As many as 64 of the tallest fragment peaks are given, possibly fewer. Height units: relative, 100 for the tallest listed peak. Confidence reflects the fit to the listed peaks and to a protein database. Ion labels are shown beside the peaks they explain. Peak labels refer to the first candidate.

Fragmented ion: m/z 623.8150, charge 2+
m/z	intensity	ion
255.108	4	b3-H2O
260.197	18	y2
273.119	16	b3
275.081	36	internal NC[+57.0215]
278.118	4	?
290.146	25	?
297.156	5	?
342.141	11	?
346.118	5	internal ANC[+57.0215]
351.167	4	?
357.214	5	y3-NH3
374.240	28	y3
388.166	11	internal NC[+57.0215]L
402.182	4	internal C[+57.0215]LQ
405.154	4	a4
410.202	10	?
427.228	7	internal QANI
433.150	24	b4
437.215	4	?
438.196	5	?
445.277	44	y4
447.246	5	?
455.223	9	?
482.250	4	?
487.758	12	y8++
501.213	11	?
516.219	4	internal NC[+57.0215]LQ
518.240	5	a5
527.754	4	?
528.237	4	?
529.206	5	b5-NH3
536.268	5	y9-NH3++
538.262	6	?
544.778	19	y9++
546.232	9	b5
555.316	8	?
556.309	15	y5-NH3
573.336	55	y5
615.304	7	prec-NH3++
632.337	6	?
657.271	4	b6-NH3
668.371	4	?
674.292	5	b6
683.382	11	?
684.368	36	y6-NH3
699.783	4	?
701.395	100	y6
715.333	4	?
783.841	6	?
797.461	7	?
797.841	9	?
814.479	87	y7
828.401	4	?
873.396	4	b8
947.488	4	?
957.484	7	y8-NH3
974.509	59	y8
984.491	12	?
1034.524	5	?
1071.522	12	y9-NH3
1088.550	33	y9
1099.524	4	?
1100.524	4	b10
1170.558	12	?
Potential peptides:
#1 SANC[+57.0215]LQQANIK	0.99
Theoretical neutral mass: 1245.6136 Da; Error: +1.5 ppm; Matched intensity: 77%; Order taken from the database: S1-A2

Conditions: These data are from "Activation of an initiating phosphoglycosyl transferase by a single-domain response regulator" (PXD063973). The sample was prepared from Myxococcus xanthus DK 1622. Conditions of this sample: strain: DK1622 background; material: cells. Protease used: trypsin. Fragmentation was carried out by HCD, with Orbitrap Exploris 480 as the instrument.